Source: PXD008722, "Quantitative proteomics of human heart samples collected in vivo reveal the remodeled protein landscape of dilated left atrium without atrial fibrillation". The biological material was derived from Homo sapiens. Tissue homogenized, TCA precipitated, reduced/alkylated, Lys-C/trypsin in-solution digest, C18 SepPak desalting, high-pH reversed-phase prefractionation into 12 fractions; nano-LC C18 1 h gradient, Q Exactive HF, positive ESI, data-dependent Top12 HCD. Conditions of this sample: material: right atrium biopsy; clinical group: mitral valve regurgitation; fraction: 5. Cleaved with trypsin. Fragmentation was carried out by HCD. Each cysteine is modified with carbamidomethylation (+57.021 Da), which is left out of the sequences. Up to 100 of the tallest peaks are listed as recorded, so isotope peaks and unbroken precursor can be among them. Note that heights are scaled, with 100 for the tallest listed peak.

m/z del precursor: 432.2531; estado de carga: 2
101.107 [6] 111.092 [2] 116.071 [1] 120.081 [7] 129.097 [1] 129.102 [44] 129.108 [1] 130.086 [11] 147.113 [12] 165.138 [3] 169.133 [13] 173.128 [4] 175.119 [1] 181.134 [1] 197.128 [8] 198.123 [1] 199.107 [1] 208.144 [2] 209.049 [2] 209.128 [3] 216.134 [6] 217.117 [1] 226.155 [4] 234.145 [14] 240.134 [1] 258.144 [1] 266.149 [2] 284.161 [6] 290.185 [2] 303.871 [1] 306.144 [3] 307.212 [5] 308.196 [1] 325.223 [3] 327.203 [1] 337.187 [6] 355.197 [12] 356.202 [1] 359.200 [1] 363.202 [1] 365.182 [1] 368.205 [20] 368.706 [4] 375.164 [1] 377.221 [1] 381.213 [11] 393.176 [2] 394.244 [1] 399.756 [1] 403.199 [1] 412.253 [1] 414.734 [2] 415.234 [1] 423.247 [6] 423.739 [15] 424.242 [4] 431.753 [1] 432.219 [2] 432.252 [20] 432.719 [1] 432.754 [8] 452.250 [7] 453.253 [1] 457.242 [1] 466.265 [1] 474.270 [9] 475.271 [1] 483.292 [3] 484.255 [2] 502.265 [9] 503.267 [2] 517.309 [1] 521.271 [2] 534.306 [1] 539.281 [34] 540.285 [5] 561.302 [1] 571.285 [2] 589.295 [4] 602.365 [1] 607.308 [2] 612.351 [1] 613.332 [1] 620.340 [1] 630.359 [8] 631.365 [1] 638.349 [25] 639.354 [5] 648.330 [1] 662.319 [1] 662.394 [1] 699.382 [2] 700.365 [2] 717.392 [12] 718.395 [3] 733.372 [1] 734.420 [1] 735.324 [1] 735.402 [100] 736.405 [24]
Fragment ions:
101.107: a_1
120.081: Imm-F
129.102: y_1-H2O
130.086: y_1-NH3
147.113: y_1
169.133: PV-CO internal
197.128: PV internal
208.144: b_2-H2O
209.128: b_2-NH3
216.134: y_2-H2O
217.117: y_2-NH3
226.155: b_2
234.145: y_2
240.134: VSA-H2O internal
258.144: VSA internal
266.149: PVS-H2O internal
284.161: PVS internal
306.144: SAF internal
307.212: b_3-H2O
308.196: b_3-NH3
325.223: b_3
355.197: PVSA internal
356.202: PVSA internal iso1
359.200: b_7++
363.202: y_3-H2O
368.205: y_7++
368.706: y_7++ iso1
381.213: y_3
393.176: SAFS internal
394.244: b_4-H2O
412.253: b_4
423.247: prec-H2O++
423.739: prec-NH3++
424.242: prec-NH3++ iso1
432.252: prec++
432.754: prec++ iso1
452.250: y_4
453.253: y_4 iso1
466.265: b_5-NH3
483.292: b_5
502.265: PVSAF internal
503.267: PVSAF internal iso1
521.271: y_5-H2O
539.281: y_5
540.285: y_5 iso1
589.295: PVSAFS internal
602.365: a_6
612.351: b_6-H2O
613.332: b_6-NH3
620.340: y_6-H2O
630.359: b_6
631.365: b_6 iso1
638.349: y_6
639.354: y_6 iso1
699.382: b_7-H2O
700.365: b_7-NH3
717.392: b_7
718.395: b_7 iso1
735.402: y_7
736.405: y_7 iso1
Rank 1: KPVSAFSK - 0.99
Modified residues: none
Chemical formula: C40H66N10O11
Calculated monoisotopic mass: 862.4913 Da
Error: +0.5 ppm
Matched intensity: 90%
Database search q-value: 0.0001
Protein match: Myosin-binding protein C, cardiac-type (MYBPC3, Q14896)
Organism: Homo sapiens